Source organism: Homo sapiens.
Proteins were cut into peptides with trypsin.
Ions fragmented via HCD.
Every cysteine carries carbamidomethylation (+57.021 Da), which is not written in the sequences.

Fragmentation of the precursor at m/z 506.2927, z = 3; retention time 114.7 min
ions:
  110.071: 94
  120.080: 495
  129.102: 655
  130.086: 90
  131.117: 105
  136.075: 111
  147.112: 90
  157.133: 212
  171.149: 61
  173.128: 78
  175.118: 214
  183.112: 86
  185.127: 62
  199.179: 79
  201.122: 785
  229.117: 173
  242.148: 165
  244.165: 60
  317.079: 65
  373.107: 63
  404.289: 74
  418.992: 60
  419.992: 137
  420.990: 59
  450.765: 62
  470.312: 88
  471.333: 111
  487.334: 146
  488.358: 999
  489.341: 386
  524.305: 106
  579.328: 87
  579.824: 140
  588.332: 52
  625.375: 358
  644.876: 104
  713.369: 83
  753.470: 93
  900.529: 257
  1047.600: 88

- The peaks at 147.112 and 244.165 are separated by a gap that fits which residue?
  The gap amounts to 97.053; the matching residue is proline (P) at residue mass 97.053.

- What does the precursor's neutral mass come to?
  It is 1515.856 Da, since (m/z − 1.00728) × 3 gives that value.

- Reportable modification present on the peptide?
  No modifications to list.

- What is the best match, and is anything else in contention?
  DLLQFFKPRQPK (prob. 99%)

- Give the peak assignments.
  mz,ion
147.112,y1
244.165,y2
625.375,y5
753.470,y6
900.529,y7
450.765,y7++
1047.600,y8
524.305,y8++
588.332,y9++
644.876,y10++
229.117,b2
129.102,y1-H2O
130.086,y1-NH3
579.824,y9-NH3++
201.122,a2
242.148,internal LQ
120.080,imm(F)

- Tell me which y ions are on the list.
  y1, y2, y5, y6, y7, y8, y9 and y10.

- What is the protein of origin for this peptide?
  Ubiquitin carboxyl-terminal hydrolase 7 (USP7, Q93009), residues 863 to 874.

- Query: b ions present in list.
  b2.